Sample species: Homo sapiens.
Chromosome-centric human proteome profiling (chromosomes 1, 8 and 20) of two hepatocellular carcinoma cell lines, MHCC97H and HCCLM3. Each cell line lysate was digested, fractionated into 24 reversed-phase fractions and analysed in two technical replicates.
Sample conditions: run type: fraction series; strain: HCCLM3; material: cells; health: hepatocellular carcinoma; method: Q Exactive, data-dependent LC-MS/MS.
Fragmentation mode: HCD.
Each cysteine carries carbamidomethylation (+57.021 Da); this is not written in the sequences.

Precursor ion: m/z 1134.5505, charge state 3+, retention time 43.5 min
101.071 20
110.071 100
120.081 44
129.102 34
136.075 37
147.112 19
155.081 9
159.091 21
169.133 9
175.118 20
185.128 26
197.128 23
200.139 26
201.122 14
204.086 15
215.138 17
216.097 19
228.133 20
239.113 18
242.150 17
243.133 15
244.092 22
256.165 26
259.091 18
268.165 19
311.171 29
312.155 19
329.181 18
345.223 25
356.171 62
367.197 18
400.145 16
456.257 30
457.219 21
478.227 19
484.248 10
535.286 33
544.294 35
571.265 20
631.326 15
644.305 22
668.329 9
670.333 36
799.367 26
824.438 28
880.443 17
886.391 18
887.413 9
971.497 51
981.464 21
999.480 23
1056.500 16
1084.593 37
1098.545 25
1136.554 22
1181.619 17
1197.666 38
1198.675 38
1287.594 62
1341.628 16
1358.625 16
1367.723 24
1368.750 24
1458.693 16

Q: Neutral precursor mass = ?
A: With 1.00728 as the proton mass, (m/z − 1.00728) × 3 = 3400.630 Da.

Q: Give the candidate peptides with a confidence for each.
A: FAHTNVESLVNEYDDNGEGIILFRPSHLTN (0.99)

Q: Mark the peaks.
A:
m/z 484.248: y4
m/z 668.329: y6
m/z 824.438: y7
m/z 971.497: y8
m/z 1084.593: y9
m/z 1197.666: y10
m/z 356.171: b3
m/z 457.219: b4
m/z 571.265: b5
m/z 670.333: b6
m/z 799.367: b7
m/z 886.391: b8
m/z 999.480: b9
m/z 1098.545: b10
m/z 1341.628: b12
m/z 216.097: y2-H2O
m/z 329.181: y3-H2O
m/z 981.464: b9-H2O
m/z 1358.625: b24-H2O++
m/z 197.128: internal LT-H2O
m/z 201.122: internal SL
m/z 215.138: internal LT
m/z 239.113: internal HT
m/z 244.092: internal NE
m/z 110.071: immonium H
m/z 120.081: immonium F
m/z 136.075: immonium Y
m/z 1198.675: y10 isotope